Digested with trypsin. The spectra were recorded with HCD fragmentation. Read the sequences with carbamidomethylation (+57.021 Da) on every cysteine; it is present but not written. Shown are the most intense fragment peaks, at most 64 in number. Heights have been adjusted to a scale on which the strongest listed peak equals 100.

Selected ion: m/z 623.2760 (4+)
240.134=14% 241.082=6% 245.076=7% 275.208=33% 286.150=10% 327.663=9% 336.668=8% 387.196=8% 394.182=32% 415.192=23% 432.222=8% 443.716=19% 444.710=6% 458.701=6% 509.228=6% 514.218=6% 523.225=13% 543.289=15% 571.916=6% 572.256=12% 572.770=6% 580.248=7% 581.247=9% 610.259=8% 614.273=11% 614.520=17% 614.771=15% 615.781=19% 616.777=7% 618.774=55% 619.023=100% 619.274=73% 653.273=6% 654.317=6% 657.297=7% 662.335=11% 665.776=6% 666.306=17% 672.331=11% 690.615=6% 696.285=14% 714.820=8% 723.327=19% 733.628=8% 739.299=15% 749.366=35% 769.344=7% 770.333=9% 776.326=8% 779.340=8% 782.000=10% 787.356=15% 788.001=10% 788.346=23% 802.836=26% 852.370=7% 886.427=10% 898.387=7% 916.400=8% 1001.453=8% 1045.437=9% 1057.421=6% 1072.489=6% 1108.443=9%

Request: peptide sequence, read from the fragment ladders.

The precursor's neutral mass is 2489.075 Da, given m/z 623.2760 and charge 4+.

y series, read from the C-terminus, starting from water plus a proton (19.018):
y2 275.208: +256.190 = maybe K + K
y 662.335: +387.127 = a gap (residues unknown)
y 749.366: +87.031 = S
y 886.427: +137.061 = H
y 1001.453: +115.026 = D
y 1072.489: +71.036 = A
From the last y ion to the whole peptide (MH+): 1417.59 = a gap (residues unknown)

b series | from N-terminus | start H+ (1.007):
b2 286.150: +285.143 = tentatively E + R, or V + W, order unknown
b3 415.192: +129.042 = E
b4 543.289: +128.097 = K
b5 672.331: +129.042 = E
b6 787.356: +115.025 = D
b7 916.400: +129.044 = E
b8 1045.437: +129.037 = E

Given the precursor mass, the b ion at 1045.437 and the y ion at 1072.489 break bonds that are 373.16 apart: a gap (residues unknown)

Partial sequence: {285.143}EKEDEE{373.16}ADHS{387.127}{256.190}.

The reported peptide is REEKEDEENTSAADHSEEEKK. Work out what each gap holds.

285.143 Da is RE, whose residues add up to 285.144.
373.16 Da is NTSA, whose residues add up to 373.160.
387.127 Da is EEE, whose residues add up to 387.128.
256.190 Da is KK, whose residues add up to 256.190.
Whole peptide: calculated 2489.079 Da, measured 2489.075.

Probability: 99%
Peak assignments:
245.076	ED internal
275.208	y2
286.150	b2
327.663	b5-H2O++
336.668	b5++
387.196	a3
394.182	b6++
415.192	b3
443.716	y7++
458.701	b7++
514.218	b8-H2O++
523.225	b8++
543.289	b4
580.248	b9++
581.247	b15+++
610.259	b16+++
615.781	y11++
618.774	p-H2O++++
619.023	p-NH3++++
619.274	p-NH3++++ isotope
653.273	b17+++
654.317	b5-H2O
657.297	y12-H2O++
662.335	y5
665.776	b11-NH3++
666.306	y12++
672.331	b5
696.285	b18+++
714.820	y13-NH3++
723.327	y13++
739.299	b19+++
749.366	y6
769.344	b6-H2O
770.333	b6-NH3
779.340	y14-NH3++
782.000	b20+++
787.356	b6
802.836	b14++
852.370	y15++
886.427	y7
898.387	b7-H2O
916.400	b7
1001.453	y8
1045.437	b8
1072.489	y9
1108.443	b19++